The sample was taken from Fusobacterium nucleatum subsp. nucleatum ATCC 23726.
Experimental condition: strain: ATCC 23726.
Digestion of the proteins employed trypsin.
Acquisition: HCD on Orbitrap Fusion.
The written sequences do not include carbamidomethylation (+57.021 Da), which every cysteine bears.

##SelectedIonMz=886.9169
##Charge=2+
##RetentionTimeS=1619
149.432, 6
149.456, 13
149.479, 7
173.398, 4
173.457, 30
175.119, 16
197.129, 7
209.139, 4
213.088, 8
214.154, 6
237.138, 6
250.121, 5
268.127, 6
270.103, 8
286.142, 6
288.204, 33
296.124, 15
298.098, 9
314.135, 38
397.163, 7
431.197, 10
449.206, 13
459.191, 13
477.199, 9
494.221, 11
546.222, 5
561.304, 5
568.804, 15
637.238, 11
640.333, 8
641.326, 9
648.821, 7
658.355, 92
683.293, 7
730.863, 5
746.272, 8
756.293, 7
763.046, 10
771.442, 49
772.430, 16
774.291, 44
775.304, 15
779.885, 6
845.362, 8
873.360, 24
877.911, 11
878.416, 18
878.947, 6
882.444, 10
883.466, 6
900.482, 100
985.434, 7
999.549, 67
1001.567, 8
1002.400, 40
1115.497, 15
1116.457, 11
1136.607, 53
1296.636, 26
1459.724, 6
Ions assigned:
y1 175.12
y2 288.20
y5 561.30
y6 658.36
y7 771.44
y8 900.48
y9 999.55
y10 1136.61
y10++ 568.80
y11 1296.64
y11++ 648.82
y12 1459.72
b2 213.09
b3 314.14
b4 477.20
b5 637.24
b6 774.29
b7 873.36
b8 1002.40
b9 1115.50
y6-NH3 641.33
y8-NH3 883.47
b3-H2O 296.12
b4-H2O 459.19
a3 286.14
a4 449.21
a7 845.36
parent-H2O++ 877.91
parent-NH3++ 878.42
internal-CH-CO 270.10
internal-CH 298.10
Candidates, best first:
  [Delta:H(2)C(2)]-EGTYCHVELPSGELR	high, 90%
PTMs: an acetaldehyde adduct on the N-terminus; Matched intensity: 76%; Cleavages seen: 11 of 14; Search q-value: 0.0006; Organism: Fusobacterium nucleatum; Precursor neutral mass: 1771.819 Da